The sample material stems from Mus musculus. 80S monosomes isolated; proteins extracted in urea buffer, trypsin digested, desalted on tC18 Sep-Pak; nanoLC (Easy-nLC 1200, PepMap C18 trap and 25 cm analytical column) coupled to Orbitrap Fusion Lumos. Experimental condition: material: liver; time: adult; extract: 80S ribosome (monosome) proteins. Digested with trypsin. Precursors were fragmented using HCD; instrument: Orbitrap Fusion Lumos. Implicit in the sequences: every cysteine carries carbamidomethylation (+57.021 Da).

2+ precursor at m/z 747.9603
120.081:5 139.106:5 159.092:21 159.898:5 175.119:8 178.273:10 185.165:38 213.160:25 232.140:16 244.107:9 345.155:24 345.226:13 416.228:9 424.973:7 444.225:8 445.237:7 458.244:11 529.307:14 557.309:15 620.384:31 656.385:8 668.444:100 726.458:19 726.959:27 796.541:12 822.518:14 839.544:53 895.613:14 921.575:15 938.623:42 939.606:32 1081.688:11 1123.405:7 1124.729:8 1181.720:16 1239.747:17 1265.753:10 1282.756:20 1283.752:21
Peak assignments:
175.119	y1 +R
232.140	y2 +G
345.226	y3 +I
668.444	y6 +PII
839.544	y7 +K(carb)
938.623	y8 +V
1181.720	y10 +GW
1282.756	y11 +T
213.160	b2 +LV
557.309	b5 +TGW
656.385	b6 +V
822.518	y7-NH3
921.575	y8-NH3
1265.753	y11-NH3
185.165	a2
244.107	internal GW
345.155	internal TGW
444.225	internal VTGW
159.092	immonium W
1283.752	y11 iso1
Sequence: LVTGWVK(carb)PIIIGR (very likely)
Modified residues: carbamylation on K7 | Chemical formula: C71H119N19O16 | Calculated mass: 1493.9082 Da | Mass error: -1.5 ppm | Intensity explained: 66% | Source protein: Isocitrate dehydrogenase [NADP] cytoplasmic (Idh1, O88844) | Order taken from the database: L1-V2, G4-W5, P8-I10